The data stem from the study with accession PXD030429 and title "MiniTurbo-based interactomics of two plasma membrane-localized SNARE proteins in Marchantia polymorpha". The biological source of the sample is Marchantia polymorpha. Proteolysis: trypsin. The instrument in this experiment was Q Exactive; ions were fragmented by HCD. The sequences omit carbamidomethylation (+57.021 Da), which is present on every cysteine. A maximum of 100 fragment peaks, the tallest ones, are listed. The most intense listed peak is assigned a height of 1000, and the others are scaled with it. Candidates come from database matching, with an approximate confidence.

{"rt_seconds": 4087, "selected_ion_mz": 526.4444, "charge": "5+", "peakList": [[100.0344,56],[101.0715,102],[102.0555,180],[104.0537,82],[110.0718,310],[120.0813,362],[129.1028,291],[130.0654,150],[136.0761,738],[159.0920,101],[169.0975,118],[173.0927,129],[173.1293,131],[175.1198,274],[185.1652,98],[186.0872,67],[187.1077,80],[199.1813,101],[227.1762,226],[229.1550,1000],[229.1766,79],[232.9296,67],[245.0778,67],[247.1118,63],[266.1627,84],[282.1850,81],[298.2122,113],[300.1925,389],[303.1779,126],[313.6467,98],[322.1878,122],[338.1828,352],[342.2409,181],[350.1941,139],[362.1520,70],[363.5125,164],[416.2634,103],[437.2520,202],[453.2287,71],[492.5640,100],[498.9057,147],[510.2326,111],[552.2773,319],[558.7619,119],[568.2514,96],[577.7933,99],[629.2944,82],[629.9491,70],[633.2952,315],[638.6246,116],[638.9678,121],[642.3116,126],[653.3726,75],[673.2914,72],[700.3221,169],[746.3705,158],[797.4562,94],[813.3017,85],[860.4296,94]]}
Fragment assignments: 136.08 = imm(Y), 120.08 = imm(F), 338.18 = y2, 552.28 = y4, 110.07 = imm(H), 175.12 = y1, 437.25 = y3, 102.06 = imm(E), 642.31 = y9++, 558.76 = b9++, 638.62 = b15+++, 510.23 = b4, 159.09 = imm(W), 577.79 = y8++, 266.16 = b2, 104.05 = imm(M), 673.29 = b11++
Candidates, best first:
1. HKEDMKEAFNDERPWYDVYR, firm, 99%
Monoisotopic mass: 2627.1863 Da
Explained intensity: 37%
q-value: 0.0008
Order not shown by the fragments: H1-K2, E3-D4, M5-F9, N10-D11, R13-W15